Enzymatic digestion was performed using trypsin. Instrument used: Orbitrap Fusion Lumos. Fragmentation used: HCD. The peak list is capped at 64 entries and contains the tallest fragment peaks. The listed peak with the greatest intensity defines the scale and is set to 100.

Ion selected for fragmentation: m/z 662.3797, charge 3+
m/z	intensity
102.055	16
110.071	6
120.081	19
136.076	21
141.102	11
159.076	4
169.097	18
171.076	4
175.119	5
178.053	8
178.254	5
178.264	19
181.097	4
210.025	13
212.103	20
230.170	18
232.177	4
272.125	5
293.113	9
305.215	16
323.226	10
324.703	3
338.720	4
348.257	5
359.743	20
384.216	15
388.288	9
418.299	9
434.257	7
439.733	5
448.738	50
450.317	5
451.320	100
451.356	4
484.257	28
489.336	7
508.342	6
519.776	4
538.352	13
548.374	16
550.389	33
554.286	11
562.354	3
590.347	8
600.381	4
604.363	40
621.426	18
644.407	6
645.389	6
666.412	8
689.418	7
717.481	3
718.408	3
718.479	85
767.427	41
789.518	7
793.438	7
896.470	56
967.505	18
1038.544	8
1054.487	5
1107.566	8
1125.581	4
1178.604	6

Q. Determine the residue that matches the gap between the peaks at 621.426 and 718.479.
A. That is a gap of 97.053, so it matches proline (P) (residue mass 97.053).

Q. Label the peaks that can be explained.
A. immonium E 102.055; immonium Y 136.076; int AP-CO 141.102; int AS 159.076; int AP 169.097; int EAA 272.125; int YE 293.113; whole tag 305.215; y4^2 359.743; b1 418.299; y1 451.320; b2 489.336; y2 550.389; b3 604.363; y3 621.426; y4 718.479; b4 767.427; y5 789.518; b5 896.470; b6 967.505; b7 1038.544; b8-H2O 1107.566; b8 1125.581; b9-H2O 1178.604

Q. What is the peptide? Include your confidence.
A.
1. (tmtpro)-IADYEAASAAPAVK(tmtpro) - very high, 99%

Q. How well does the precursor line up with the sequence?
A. Using the theoretical m/z of 662.3782, one obtains an error of +2.3 ppm.

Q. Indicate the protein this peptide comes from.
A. Mitochondrial import inner membrane translocase subunit (Timm10b, A0A1B0GSU2), residues 76 to 89.